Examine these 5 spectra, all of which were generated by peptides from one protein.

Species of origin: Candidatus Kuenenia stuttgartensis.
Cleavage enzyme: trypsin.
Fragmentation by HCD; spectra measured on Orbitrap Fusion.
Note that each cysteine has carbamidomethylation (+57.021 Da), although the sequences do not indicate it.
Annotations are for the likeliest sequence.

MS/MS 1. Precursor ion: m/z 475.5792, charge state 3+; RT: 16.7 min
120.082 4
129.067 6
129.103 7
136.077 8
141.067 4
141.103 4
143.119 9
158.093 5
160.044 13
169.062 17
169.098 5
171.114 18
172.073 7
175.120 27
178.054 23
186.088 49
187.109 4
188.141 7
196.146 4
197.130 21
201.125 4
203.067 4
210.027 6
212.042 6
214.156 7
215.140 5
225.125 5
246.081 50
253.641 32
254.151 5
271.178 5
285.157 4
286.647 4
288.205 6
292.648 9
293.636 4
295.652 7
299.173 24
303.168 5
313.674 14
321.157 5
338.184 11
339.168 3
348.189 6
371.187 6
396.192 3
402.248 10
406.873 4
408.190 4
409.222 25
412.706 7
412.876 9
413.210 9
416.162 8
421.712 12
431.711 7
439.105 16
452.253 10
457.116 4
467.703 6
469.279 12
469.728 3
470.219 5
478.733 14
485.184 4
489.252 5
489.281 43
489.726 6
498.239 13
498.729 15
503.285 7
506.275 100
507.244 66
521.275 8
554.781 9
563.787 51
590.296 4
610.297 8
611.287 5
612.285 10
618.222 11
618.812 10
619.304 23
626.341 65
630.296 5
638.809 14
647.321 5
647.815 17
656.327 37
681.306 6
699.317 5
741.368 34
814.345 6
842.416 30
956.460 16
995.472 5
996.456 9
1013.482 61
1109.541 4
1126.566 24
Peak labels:
ion	m/z
y1+ +R	175.120
y2+ +I	288.205
y3+ +N	402.248
y4+ +S	489.281
y5+ +H	626.341
y5++	313.674
y6+ +D	741.368
y6++	371.187
y7+ +T	842.416
y7++	421.712
y8+ +N	956.460
y8++	478.733
y9+ +G	1013.482
y9++	507.244
y10+ +L	1126.566
y10++	563.787
y12++ +GQ	656.327
b2+ +IG	171.114
b3+ +Q	299.173
b5+ +LG	469.279
y1-NH3+	158.093
y7-H2O++	412.706
y8-H2O++	469.728
y8-NH3++	470.219
y9-H2O+	995.472
y9-NH3+	996.456
y9-H2O++	498.239
y9-NH3++	498.729
y10-NH3+	1109.541
y10-H2O++	554.781
y11-H2O++	618.812
y11-NH3++	619.304
y12-H2O++	647.321
y12-NH3++	647.815
b5-NH3+	452.253
a2+	143.119
a3+	271.178
internal-GN	172.073
internal-GQ	186.088
internal-LGN	285.157
What it could be:
1. IGQLGNTDHSNIR 99%

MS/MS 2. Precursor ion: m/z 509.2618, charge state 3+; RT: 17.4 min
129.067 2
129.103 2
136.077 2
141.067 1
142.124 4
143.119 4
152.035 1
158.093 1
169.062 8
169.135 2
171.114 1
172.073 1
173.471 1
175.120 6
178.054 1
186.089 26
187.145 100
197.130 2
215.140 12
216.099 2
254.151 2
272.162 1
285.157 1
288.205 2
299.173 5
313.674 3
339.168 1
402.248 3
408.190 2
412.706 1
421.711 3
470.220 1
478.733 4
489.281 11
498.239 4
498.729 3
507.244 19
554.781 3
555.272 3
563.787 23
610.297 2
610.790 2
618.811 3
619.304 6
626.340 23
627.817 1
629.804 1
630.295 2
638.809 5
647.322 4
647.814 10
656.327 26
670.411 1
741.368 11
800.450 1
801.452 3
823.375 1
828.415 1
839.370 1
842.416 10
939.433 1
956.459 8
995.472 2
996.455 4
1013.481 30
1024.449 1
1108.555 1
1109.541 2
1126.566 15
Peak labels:
ion	m/z
y1+ +R	175.120
y2+ +I	288.205
y3+ +N	402.248
y4+ +S	489.281
y5+ +H	626.340
y5++	313.674
y6+ +D	741.368
y7+ +T	842.416
y7++	421.711
y8+ +N	956.459
y8++	478.733
y9+ +G	1013.481
y9++	507.244
y10+ +L	1126.566
y10++	563.787
y11++ +Q	627.817
y12++ +G	656.327
b2+ +TI	215.140
b3+ +G	272.162
y1-NH3+	158.093
y7-H2O++	412.706
y8-NH3+	939.433
y8-NH3++	470.220
y9-H2O+	995.472
y9-NH3+	996.455
y9-H2O++	498.239
y9-NH3++	498.729
y10-H2O+	1108.555
y10-NH3+	1109.541
y10-H2O++	554.781
y10-NH3++	555.272
y11-H2O++	618.811
y11-NH3++	619.304
y12-H2O++	647.322
y12-NH3++	647.814
b2-H2O+	197.130
b3-H2O+	254.151
b12-H2O++	610.790
a2+	187.145
internal-IG-CO	143.119
internal-IG	171.114
internal-GN	172.073
internal-GQ	186.089
internal-NT	216.099
internal-LGN	285.157
internal-IGQ	299.173
What it could be:
1. TIGQLGNTDHSNIR 99%

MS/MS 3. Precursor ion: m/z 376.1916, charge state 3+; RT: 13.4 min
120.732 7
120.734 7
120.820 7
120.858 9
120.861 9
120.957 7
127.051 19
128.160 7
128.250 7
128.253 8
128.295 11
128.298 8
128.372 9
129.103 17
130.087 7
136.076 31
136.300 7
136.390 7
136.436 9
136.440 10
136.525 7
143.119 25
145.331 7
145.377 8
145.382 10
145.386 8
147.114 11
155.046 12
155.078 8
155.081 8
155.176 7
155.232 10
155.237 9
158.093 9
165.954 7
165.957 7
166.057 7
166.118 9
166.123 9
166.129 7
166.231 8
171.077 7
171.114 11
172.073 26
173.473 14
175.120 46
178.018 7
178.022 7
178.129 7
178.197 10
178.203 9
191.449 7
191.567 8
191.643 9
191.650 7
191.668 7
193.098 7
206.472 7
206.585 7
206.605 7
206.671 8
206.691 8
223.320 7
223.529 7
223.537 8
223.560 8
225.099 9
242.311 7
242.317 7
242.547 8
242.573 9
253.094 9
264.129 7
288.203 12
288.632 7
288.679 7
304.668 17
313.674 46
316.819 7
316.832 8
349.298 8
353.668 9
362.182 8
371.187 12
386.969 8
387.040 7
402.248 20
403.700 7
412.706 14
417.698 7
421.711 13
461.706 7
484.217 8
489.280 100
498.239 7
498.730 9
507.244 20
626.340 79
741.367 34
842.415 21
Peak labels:
ion	m/z
y1+ +R	175.120
y2+ +I	288.203
y3+ +N	402.248
y4+ +S	489.280
y5+ +H	626.340
y5++	313.674
y6+ +D	741.367
y6++	371.187
y7+ +T	842.415
y7++	421.711
y9++ +GN	507.244
b2+ +LG	171.114
y1-NH3+	158.093
y5-H2O++	304.668
y6-H2O++	362.182
y7-H2O++	412.706
y9-H2O++	498.239
y9-NH3++	498.730
a2+	143.119
internal-GN	172.073
internal-HS	225.099
internal-DH	253.094
What it could be:
1. LGNTDHSNIR 99%

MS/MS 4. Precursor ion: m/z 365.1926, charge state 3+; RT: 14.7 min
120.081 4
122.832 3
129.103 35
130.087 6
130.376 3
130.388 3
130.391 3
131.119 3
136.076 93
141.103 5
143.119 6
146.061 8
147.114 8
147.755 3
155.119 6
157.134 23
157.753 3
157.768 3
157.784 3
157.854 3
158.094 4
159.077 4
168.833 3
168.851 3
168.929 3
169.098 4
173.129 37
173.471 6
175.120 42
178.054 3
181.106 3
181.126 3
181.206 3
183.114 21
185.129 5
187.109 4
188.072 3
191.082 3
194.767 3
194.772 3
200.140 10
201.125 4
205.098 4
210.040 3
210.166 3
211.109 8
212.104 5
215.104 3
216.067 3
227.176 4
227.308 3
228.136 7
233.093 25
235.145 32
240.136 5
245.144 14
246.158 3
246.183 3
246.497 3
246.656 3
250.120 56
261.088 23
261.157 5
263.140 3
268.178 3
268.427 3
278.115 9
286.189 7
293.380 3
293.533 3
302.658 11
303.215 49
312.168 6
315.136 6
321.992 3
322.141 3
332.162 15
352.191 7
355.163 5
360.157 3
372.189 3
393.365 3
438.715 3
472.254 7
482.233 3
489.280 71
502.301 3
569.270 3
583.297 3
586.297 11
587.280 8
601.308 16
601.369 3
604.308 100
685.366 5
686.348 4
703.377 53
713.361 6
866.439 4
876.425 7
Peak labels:
ion	m/z
y1+ +R	175.120
y2+ +K	303.215
y4+ +GE	489.280
y4++	245.144
y5+ +D	604.308
y5++	302.658
y6+ +V	703.377
y6++	352.191
y7+ +Y	866.439
b2+ +LN	228.136
y1-NH3+	158.094
y2-NH3+	286.189
y5-H2O+	586.297
y6-H2O+	685.366
y6-NH3+	686.348
y8-NH3++	482.233
b2-NH3+	211.109
b4-H2O+	472.254
b5-H2O+	587.280
a2+	200.140
internal-VD-CO	187.109
internal-VD	215.104
internal-YV-CO	235.145
internal-NY-CO	250.120
internal-YV	263.140
internal-NY	278.115
imm. Y	136.076
What it could be:
1. LNYVDGEKR 99%

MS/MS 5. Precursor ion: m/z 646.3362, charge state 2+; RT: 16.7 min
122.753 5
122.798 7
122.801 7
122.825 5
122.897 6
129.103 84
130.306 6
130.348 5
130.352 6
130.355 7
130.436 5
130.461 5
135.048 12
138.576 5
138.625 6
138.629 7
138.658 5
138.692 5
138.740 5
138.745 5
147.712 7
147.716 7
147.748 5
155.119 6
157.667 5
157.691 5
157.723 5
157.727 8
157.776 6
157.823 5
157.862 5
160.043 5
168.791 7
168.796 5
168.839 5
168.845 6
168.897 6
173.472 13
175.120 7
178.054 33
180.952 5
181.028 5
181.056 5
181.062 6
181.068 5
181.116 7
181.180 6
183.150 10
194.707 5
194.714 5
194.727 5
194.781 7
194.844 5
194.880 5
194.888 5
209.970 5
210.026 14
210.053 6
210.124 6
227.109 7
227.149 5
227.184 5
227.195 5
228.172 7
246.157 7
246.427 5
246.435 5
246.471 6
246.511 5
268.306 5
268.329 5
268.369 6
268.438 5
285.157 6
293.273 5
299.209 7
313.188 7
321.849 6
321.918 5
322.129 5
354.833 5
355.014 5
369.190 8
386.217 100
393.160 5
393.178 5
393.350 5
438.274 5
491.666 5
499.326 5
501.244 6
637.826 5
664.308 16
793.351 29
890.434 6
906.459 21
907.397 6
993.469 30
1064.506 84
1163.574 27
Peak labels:
ion	m/z
y1+ +R	175.120
y3+ +PN	386.217
y4+ +D	501.244
y5+ +Y	664.308
y6+ +E	793.351
y8+ +SI	993.469
y9+ +A	1064.506
y10+ +V	1163.574
b2+ +KV	228.172
b3+ +A	299.209
b5+ +SI	499.326
b8+ +EYD	906.459
y3-NH3+	369.190
precursor-NH3++	637.826
What it could be:
1. KVASIEYDPNR 99%

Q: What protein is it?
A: Large ribosomal subunit protein uL2 (rplB, Q1Q135, Kuenenia stuttgartiensis).

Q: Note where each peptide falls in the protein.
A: KVASIEYDPNR (77-87), LNYVDGEKR (94-102), TIGQLGNTDHSNIR (191-204), IGQLGNTDHSNIR (192-204), LGNTDHSNIR (195-204).

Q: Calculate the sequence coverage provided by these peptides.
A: Together they cover 34 out of 281 residues (12%).